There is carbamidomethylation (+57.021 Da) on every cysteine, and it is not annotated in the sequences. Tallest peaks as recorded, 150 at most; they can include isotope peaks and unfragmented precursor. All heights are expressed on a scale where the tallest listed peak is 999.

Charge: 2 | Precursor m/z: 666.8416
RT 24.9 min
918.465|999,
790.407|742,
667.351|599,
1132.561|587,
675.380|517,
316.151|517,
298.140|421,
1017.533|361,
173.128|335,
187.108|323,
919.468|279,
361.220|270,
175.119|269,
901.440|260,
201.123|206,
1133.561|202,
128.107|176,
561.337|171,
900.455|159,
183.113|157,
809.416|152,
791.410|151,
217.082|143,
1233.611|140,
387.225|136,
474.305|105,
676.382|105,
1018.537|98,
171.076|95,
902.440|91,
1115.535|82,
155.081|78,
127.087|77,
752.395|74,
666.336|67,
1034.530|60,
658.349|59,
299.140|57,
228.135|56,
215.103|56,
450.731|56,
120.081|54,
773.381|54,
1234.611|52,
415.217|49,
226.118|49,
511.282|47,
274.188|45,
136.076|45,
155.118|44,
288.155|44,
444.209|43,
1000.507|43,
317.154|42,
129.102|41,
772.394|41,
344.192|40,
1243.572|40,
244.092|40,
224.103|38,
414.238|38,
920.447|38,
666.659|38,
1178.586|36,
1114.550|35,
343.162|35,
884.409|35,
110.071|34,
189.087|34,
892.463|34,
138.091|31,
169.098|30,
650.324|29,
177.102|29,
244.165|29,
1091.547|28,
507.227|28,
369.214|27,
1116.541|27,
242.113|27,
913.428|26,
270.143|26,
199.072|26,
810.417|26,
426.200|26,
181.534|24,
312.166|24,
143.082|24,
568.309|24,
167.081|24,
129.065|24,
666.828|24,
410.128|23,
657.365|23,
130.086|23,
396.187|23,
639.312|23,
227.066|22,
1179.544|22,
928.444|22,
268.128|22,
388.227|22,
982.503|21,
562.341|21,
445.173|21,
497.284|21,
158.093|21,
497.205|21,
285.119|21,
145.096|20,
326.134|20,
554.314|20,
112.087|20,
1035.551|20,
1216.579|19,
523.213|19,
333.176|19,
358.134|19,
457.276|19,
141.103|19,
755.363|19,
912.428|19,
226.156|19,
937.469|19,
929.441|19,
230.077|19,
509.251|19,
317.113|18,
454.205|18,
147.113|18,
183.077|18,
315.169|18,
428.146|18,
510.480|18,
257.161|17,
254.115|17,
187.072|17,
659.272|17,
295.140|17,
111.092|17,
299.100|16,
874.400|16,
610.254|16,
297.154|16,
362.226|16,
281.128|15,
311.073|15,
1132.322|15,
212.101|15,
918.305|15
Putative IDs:
1. VTDVQDNSISVR (confidence 99%)
Modifications: none
Calculated monoisotopic mass: 1331.6681 Da
Share of listed intensity explained: 73%
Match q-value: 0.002
Termini: one end was not made by the enzyme
Stretches of unproven order: none
Assignments:
ion	m/z
immonium R-NH3	112.087
y_1-NH3	158.093
internal SV-H2O	169.098
a_2	173.128
y_1	175.119
b_2-H2O	183.113
internal SV	187.108
internal TD-CO	189.087
internal TD-H2O	199.072
b_2	201.123
internal DV	215.103
internal TD	217.082
internal VQ	228.135
internal DN	230.077
internal QD	244.092
y_2-NH3	257.161
y_2	274.188
a_3	288.155
internal NSI-H2O	297.154
b_3-H2O	298.140
internal NSI	315.169
b_3	316.151
b_3 isotope	317.154
internal DVQ	343.162
y_3-NH3	344.192
internal QDN	358.134
y_3	361.220
y_3 isotope	362.226
a_4	387.225
a_4 isotope	388.227
b_4	415.217
internal TDVQ	444.209
y_8-H2O++	450.731
y_4-NH3	457.276
y_4	474.305
y_5	561.337
y_5 isotope	562.341
y_6-H2O	657.365
y_6-NH3	658.349
y_6	675.380
y_6 isotope	676.382
y_7-H2O	772.394
y_7-NH3	773.381
y_7	790.407
y_7 isotope	791.410
y_8-H2O	900.455
y_8-NH3	901.440
y_8-NH3 isotope	902.440
y_8	918.465
y_8 isotope	919.468
y_9-NH3	1000.507
y_9	1017.533
y_9 isotope	1018.537
y_10-H2O	1114.550
y_10-NH3	1115.535
y_10-NH3 isotope	1116.541
y_10	1132.561
y_10 isotope	1133.561
y_11-NH3	1216.579
y_11	1233.611
y_11 isotope	1234.611

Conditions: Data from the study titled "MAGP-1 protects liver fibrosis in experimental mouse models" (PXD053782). Organism(s): Mus musculus. The study asks how loss of the microfibril protein MFAP-2 affects the extracellular matrix in fibrotic mouse liver. Livers from Mfap2 knockout mice and wild-type littermates, both given carbon tetrachloride (CCl4) for 8 weeks, were decellularized, and the insoluble matrisome of the scaffolds was compared by label-free proteomics. Conditions of this sample: material: liver extracellular matrix scaffold; genotype: wild type (Mfap2+/+ littermate); treatment: carbon tetrachloride (CCl4) injection; time: 8 weeks of CCl4; extract: decellularized insoluble matrix, in-solution digest. Digestion: trypsin. Note that the data were acquired on LTQ Orbitrap Elite with HCD fragmentation.